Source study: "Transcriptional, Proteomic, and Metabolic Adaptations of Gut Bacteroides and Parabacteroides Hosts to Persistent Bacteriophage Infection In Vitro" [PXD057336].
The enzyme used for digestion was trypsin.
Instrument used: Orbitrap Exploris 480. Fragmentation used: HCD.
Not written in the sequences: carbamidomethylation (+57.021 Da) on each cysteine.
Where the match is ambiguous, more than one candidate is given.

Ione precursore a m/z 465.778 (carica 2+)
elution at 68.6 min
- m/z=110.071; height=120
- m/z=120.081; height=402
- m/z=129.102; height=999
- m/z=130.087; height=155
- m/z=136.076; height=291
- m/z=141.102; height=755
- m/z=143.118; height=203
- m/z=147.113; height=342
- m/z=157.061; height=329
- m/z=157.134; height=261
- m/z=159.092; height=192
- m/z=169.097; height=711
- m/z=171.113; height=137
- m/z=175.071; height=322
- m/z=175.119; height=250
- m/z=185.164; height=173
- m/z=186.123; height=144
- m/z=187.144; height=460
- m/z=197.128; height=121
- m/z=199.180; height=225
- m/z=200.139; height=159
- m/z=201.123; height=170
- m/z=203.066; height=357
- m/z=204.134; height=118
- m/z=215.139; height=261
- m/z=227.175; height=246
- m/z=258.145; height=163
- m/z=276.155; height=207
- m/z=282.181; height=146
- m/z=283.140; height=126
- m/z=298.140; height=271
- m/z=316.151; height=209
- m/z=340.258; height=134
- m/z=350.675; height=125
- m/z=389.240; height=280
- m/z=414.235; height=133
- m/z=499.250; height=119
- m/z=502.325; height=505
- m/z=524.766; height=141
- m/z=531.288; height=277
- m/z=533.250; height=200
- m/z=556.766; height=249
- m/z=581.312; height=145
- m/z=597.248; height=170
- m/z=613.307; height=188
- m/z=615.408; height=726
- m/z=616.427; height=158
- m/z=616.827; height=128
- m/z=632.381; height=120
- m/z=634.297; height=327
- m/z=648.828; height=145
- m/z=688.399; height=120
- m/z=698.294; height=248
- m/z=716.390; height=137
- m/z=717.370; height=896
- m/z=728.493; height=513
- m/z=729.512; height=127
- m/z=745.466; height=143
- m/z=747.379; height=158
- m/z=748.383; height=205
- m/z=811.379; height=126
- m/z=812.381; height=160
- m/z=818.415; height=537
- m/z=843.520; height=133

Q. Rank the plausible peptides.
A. SDILLLEK
Chance of being right: 0.99
Could also be: nothing close

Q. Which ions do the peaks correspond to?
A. 147.113 [y1], 276.155 [y2], 389.240 [y3], 502.325 [y4], 615.408 [y5], 728.493 [y6], 843.520 [y7], 203.066 [b2], 316.151 [b3], 129.102 [y1-18], 130.087 [y1-17], 258.145 [y2-18], 298.140 [b3-18], 175.071 [a2], 340.258 [int. ILL]

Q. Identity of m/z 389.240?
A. Ion: y3. m/z: 389.240. Corresponds to the last 3 residues (LEK), charge 1+.